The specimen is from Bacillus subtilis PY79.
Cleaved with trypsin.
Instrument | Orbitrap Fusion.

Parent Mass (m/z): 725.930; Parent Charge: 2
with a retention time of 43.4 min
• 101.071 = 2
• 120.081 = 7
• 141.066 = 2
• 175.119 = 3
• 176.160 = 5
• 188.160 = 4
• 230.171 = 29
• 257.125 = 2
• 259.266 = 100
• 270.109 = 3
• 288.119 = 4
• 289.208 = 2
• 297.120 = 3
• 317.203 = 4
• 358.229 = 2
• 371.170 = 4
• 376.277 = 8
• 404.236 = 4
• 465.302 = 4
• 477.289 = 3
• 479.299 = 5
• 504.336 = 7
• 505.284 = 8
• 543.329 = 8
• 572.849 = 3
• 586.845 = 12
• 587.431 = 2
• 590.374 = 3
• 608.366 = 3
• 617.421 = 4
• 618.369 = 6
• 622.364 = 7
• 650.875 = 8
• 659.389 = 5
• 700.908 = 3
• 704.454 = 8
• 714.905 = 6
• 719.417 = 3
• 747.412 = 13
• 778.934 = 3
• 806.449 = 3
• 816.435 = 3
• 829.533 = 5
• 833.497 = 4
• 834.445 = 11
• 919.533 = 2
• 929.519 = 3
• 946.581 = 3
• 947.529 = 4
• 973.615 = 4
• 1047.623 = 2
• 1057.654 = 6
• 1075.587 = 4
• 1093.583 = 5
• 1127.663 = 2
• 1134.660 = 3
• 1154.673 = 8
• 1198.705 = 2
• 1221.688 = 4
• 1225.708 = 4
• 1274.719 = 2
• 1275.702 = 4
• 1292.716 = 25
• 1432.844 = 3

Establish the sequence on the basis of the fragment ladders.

Precursor m/z = 725.930, charge = 2+, neutral mass = 1449.845 Da.

y series, C-terminal end first, starting from the mass of water plus a proton (19.018):
y1 376.277: +357.259 = K(+229.16)
y2 504.336: +128.059 = Q
y3 617.421: +113.085 = L/I
y4 704.454: +87.033 = S
y5 833.497: +129.043 = E
y6 946.581: +113.084 = L/I
y7 1047.623: +101.042 = T
y8 1134.660: +87.037 = S
MH+ minus the last y ion: 316.19 = S with the terminal +229.16

The b ladder begins at 1.007 (a proton) and is read from the N-terminus:
b1 317.203: +316.196 = S with the terminal +229.16
b2 404.236: +87.033 = S
b3 505.284: +101.048 = T
b4 618.369: +113.085 = L/I
b5 747.412: +129.043 = E
b6 834.445: +87.033 = S
b7 947.529: +113.084 = L/I
b8 1075.587: +128.058 = Q
Difference between MH+ less water and the last b ion: 357.26 = K(+229.16)

The match is the peptide (+229.16)-SSTLESLQK(+229.16). Its calculated mass is 1449.844 Da. The ladders do not distinguish L from I.

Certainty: 0.99
Identified fragments:
imm Q 101.071
intact tag 230.171
a(1) 289.208
b(1) 317.203
y(1) 376.277
b(2) 404.236
a(3) 477.289
y(2) 504.336
b(3) 505.284
a(4) 590.374
y(3) 617.421
b(4) 618.369
y(4) 704.454
a(5) 719.417
b(5) 747.412
a(6) 806.449
b(6)-18 816.435
y(5) 833.497
b(6) 834.445
a(7) 919.533
b(7)-18 929.519
y(6) 946.581
b(7) 947.529
y(7) 1047.623
b(8) 1075.587
y(8) 1134.660